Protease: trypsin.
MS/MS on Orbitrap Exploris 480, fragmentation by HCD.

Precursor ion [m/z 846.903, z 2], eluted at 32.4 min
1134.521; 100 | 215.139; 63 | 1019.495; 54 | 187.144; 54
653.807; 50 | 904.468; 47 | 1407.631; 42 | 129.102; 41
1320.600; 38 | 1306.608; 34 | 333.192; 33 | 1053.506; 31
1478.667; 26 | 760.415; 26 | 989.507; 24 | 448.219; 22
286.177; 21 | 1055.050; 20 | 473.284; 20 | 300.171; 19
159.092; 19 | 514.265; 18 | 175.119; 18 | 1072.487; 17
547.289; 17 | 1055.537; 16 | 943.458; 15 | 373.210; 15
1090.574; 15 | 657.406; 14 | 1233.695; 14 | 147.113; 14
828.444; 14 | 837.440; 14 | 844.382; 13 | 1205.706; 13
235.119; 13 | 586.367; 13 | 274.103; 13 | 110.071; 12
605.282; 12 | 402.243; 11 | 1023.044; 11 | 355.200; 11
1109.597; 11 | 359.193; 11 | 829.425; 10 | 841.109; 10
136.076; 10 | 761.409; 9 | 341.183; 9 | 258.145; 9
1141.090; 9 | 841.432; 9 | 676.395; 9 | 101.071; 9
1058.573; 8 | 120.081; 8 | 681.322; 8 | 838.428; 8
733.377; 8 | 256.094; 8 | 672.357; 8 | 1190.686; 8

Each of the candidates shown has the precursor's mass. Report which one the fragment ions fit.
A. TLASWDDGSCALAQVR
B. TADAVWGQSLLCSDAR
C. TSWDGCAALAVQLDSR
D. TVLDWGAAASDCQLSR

A: TLASWDDGSCALAQVR.

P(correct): 99%
Ion assignments:
- 175.12: y(1)
- 402.24: y(3)
- 473.28: y(4)
- 586.37: y(5)
- 657.41: y(6)
- 760.42: y(7)
- 904.47: y(9)
- 1019.50: y(10)
- 1134.52: y(11)
- 1320.60: y(12)
- 1407.63: y(13)
- 1478.67: y(14)
- 215.14: b(2)
- 286.18: b(3)
- 373.21: b(4)
- 355.20: b(4)-H2O
- 187.14: a(2)
- 101.07: Q immonium
- 159.09: W immonium